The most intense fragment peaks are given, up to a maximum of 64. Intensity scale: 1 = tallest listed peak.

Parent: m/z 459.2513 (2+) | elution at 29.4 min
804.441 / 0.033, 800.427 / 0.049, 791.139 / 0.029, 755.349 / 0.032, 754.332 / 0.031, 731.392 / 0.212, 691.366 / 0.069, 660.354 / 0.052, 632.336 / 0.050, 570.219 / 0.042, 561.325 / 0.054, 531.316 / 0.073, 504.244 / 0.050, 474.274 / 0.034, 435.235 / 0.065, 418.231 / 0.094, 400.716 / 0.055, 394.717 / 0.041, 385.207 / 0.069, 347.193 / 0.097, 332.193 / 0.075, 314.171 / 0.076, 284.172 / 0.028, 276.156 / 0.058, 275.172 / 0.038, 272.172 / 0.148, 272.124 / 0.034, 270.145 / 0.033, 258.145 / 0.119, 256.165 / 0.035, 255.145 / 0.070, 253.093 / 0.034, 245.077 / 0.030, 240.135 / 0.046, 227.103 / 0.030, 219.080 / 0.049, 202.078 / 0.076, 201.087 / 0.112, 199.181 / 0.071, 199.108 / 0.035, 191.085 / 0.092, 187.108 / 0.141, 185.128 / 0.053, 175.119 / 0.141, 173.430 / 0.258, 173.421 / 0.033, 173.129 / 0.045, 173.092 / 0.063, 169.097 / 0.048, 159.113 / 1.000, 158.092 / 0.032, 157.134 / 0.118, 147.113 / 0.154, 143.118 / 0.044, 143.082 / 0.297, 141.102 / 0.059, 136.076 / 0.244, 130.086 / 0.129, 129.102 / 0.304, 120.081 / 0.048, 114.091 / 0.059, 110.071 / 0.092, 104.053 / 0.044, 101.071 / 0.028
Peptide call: SVAELAAEK (0.99)
Calculated mass: 916.4866 Da
Precursor error: +1.6 ppm
Intensity explained: 46%
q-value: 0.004
Measured neutral mass: 916.488 Da
Explained peaks: 129.10 y1-H2O; 130.09 y1-NH3; 147.11 y1; 159.11 a2; 169.10 b2-H2O; 187.11 b2; 240.14 b3-H2O; 256.17 LAA internal; 258.15 b3; 272.12 AAE internal; 276.16 y2; 314.17 AEL internal; 347.19 y3; 385.21 AELA internal; 418.23 y4; 531.32 y5; 660.35 y6; 731.39 y7

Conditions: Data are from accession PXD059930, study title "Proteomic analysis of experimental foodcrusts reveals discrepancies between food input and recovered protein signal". The digest was prepared with trypsin. Mass spectrometer Orbitrap Fusion, fragmentation HCD.